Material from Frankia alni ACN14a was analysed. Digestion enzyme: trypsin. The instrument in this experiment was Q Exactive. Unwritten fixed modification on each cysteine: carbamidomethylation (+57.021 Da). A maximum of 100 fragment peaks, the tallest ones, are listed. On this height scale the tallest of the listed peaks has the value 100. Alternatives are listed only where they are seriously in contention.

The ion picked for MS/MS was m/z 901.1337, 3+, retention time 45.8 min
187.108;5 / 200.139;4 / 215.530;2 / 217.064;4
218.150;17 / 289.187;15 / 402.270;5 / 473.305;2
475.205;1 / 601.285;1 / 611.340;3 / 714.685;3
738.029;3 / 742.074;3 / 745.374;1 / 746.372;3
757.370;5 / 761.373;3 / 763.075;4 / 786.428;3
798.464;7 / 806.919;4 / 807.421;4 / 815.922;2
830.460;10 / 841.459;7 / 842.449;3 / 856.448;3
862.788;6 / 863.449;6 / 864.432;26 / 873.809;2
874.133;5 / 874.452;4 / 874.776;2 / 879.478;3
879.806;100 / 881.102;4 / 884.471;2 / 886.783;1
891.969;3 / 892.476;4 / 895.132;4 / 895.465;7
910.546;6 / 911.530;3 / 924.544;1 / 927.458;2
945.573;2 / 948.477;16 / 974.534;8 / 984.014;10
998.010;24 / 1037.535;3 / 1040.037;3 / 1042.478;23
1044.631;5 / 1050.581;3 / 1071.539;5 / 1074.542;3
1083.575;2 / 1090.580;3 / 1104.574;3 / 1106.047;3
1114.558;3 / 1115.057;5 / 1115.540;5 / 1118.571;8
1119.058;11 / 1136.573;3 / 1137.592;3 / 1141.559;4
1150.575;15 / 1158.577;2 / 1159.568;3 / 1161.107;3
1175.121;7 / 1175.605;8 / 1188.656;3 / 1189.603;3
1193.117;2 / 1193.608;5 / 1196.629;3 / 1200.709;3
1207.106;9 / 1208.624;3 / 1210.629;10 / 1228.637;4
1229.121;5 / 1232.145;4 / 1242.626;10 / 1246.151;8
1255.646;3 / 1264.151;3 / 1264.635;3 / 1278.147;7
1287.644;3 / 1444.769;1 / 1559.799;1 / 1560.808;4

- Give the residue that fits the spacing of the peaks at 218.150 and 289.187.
  The match is alanine (A): gap 71.037, residue mass 71.037.

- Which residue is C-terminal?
  Lysine, i.e. K.

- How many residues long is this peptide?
  26 residues long.

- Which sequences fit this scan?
  DVAEGRELGDVTTLRDPAVM[Oxidation]SALAAK
Confidence: high

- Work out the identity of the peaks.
  a2 = 187.108, y2-H2O = 200.139, y2 = 218.150, y3 = 289.187, y4 = 402.270, y5 = 473.305, y16-CH4SO^2+ = 798.464, b15^2+ = 806.919, b15^2+ isotope = 807.421, y16^2+ = 830.460, y25^3+ = 862.788, b16^2+ = 864.432, precursor-CH4SO^3+ = 879.806, precursor-H2O^3+ = 895.132, precursor-NH3^3+ = 895.465, b9 = 927.458, b18^2+ = 948.477, y10 = 974.534, b19^2+ = 998.010, y20^2+ = 1037.535, b10 = 1042.478, b20^2+ = 1071.539, b21-H2O^2+ = 1106.047, b21^2+ = 1115.057, b11 = 1141.559, b22^2+ = 1150.575, b23^2+ = 1207.106, y23^2+ = 1208.624, y12-NH3 = 1228.637, b24^2+ = 1242.626, b25^2+ = 1278.147